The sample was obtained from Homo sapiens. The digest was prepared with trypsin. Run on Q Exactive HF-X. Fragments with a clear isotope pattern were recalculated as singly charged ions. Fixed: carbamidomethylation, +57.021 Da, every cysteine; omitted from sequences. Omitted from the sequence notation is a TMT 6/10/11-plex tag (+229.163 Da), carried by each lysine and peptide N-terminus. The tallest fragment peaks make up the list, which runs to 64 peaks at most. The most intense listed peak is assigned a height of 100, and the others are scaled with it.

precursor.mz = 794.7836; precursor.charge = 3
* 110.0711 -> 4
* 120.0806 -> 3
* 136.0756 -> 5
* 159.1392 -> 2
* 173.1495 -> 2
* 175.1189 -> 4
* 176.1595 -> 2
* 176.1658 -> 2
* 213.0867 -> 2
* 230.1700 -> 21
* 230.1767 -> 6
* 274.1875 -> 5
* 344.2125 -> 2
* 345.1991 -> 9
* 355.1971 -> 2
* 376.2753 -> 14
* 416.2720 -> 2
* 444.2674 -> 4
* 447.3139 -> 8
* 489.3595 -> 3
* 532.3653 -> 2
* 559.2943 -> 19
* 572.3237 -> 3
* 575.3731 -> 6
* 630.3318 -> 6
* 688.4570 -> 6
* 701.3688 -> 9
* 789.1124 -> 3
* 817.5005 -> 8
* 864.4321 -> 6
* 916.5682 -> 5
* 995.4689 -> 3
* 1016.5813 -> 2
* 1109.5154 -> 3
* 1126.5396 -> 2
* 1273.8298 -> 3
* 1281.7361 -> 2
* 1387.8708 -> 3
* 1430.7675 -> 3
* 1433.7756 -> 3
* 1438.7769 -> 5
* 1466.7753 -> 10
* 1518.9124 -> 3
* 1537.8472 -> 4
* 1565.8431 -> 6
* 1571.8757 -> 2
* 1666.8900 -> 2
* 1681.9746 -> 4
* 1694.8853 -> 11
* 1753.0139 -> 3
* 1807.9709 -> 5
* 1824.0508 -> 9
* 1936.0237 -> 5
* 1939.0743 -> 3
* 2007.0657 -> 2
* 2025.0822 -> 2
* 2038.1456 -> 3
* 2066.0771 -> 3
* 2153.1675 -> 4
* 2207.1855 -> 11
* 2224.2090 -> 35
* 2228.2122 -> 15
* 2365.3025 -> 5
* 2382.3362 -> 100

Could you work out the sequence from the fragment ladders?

With m/z 794.7836 and charge 3+, the precursor has a neutral mass of 2381.329 Da.

The y-ion series, read from the C-terminus, with a start of 19.018 (water plus a proton):
y1 376.2753: +357.2575 = K(+229.16)
y2 447.3139: +71.0386 = A
y3 575.3731: +128.0592 = Q
y4 688.4570: +113.0839 = L/I
y5 817.5005: +129.0435 = E
y6 916.5682: +99.0677 = V
y7 1273.8298: +357.2616 = K(+229.16)
y8 1387.8708: +114.0410 = N
y9 1518.9124: +131.0416 = M
y10 1681.9746: +163.0622 = Y
y11 1753.0139: +71.0393 = A
y12 1824.0508: +71.0369 = A
y13 1939.0743: +115.0235 = D
y14 2038.1456: +99.0713 = V
From the last y ion to the whole peptide (MH+): 344.19 = D with the terminal +229.16

For the b series, read from the N-terminus and start from a proton (1.007):
b1 345.1991: +344.1918 = D with the terminal +229.16
b2 444.2674: +99.0683 = V
b3 559.2943: +115.0269 = D
b4 630.3318: +71.0375 = A
b5 701.3688: +71.0370 = A
b6 864.4321: +163.0633 = Y
b7 995.4689: +131.0368 = M
b8 1109.5154: +114.0465 = N
b9 1466.7753: +357.2599 = K(+229.16)
b10 1565.8431: +99.0678 = V
b11 1694.8853: +129.0422 = E
b12 1807.9709: +113.0856 = L/I
b13 1936.0237: +128.0528 = Q
b14 2007.0657: +71.0420 = A
Whole peptide (MH+, less water) minus the last b ion: 357.26 = K(+229.16)

The sequence assigned to this spectrum is DVDAAYMNKVELQAK, and its computed mass is 2381.323 Da. The mass differences alone cannot distinguish L from I.

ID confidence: secure
What each peak is:
- p+, 2382.3362
- whole tag, 230.1700
- b3+, 559.2943
- y1+, 376.2753
- b11+, 1694.8853
- b9+, 1466.7753
- b1+, 345.1991
- y12+, 1824.0508
- b5+, 701.3688
- y2+, 447.3139
- y5+, 817.5005
- b6+, 864.4321
- y4+, 688.4570
- b4+, 630.3318
- y3+, 575.3731
- b10+, 1565.8431
- b13+, 1936.0237
- y6+, 916.5682
- a9+, 1438.7769
- Imm-Y, 136.0756
- b12+, 1807.9709
- y10+, 1681.9746
- a10+, 1537.8472
- b2+, 444.2674
- y7+, 1273.8298
- y9+, 1518.9124
- y13+, 1939.0743
- y8+, 1387.8708
- y14+, 2038.1456
- b7+, 995.4689
- b8+, 1109.5154
- y11+, 1753.0139
- p-NH3+++, 789.1124
- a11+, 1666.8900
- a2+, 416.2720
- b14+, 2007.0657